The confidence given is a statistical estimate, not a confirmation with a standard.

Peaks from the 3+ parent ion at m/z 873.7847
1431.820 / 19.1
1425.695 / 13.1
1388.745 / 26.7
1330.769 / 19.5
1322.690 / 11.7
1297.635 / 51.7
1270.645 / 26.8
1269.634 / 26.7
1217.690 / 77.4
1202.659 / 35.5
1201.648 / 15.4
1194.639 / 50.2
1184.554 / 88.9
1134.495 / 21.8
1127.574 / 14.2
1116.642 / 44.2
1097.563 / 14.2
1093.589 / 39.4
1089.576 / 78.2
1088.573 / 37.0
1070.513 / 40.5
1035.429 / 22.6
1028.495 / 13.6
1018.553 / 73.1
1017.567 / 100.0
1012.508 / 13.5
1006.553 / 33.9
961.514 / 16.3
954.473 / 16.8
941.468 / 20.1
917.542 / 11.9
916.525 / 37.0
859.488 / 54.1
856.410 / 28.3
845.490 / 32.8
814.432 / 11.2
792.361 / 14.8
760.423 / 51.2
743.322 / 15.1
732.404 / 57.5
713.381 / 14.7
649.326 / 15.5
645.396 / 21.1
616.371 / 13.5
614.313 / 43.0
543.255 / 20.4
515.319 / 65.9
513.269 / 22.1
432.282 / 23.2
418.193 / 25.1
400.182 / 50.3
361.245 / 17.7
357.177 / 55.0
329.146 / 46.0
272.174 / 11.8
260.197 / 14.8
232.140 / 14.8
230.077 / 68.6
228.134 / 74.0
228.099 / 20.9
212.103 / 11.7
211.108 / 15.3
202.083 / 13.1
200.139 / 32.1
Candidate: (+57.02)-DGVLLRDDENLQTSFVDNVATLK
Probability correct: 50%
Lower-ranked matches: D(+57.02)GVLLRDDENLQTSFVDNVATLK, 10%
The doubt is over which residue is modified.
Interpreted peaks under the best match: 1184.554 [b10+]; 230.077 [b2+]; 357.177 [int(ENL)]; 859.488 [y8+]; 1297.635 [b11+]; 760.423 [y7+]; 400.182 [int(DNVA)]; 1194.639 [y11+]; 329.146 [b3+]; 1070.513 [b9+]; 1093.589 [y10+]; 1006.553 [y9+]; 432.282 [y4+]; 645.396 [y6+]; 941.468 [b8+]; 361.245 [y3+]; 649.326 [b11++]; 260.197 [y2+]; 1425.695 [b12+]; 202.083 [a2+]; 1322.690 [y12+]

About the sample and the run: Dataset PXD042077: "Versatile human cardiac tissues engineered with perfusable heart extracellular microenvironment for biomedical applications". The sample comes from Sus scrofa domesticus. Conditions of this sample: material: decellularized heart extracellular matrix hydrogel. Protein cleavage by trypsin. Recorded with HCD fragmentation (instrument: Q Exactive HF).